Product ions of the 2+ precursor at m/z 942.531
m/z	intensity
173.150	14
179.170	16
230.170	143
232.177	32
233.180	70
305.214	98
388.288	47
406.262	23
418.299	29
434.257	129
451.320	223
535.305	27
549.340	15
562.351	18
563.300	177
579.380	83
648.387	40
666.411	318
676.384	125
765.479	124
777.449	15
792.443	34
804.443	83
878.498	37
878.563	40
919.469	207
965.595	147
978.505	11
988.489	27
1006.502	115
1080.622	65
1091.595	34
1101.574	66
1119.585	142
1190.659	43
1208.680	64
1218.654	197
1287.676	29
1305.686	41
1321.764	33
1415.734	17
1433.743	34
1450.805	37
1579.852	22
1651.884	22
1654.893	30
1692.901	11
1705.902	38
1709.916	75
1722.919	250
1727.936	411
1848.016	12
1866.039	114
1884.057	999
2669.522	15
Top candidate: [+304.2071]-EEIQDSLVSQK[+304.2071]
Estimated probability: 99%
Modifications: a TMTpro tag on the N-terminus and a TMTpro tag on K11 | Molecular formula: C69[13C]14H140N16[15N]4O28 | Monoisotopic mass: 1883.0497 Da | Share of listed intensity explained: 72% | Observed mass: 1883.047 Da | Order not shown by the fragments: none
Fragment annotation: y1+ 451.320, y2+ 579.380, y3+ 666.411, y4+ 765.479, y5+ 878.563, y6+ 965.595, y7+ 1080.622, y8+ 1208.680, y9+ 1321.764, y10+ 1450.805, b1+ 434.257, b2+ 563.300, b3+ 676.384, b4+ 804.443, b5+ 919.469, b6+ 1006.502, b7+ 1119.585, b8+ 1218.654, b9+ 1305.686, b10+ 1433.743, y2-NH3+ 562.351, y8-H2O+ 1190.659, b6-H2O+ 988.489, b7-H2O+ 1101.574, b9-H2O+ 1287.676, b10-H2O+ 1415.734, a1+ 406.262, a2+ 535.305, a3+ 648.387, a6+ 978.505, a7+ 1091.595, precursor+ 1884.057, cleaved tag 305.214

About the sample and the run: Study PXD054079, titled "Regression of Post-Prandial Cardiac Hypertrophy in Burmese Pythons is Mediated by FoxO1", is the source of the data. Sample origin: Python bivittatus. Digestion was done with trypsin. Mass spectrometer used: Q Exactive HF-X. Fragment peaks have been charge-reduced to 1+ wherever their charge could be determined.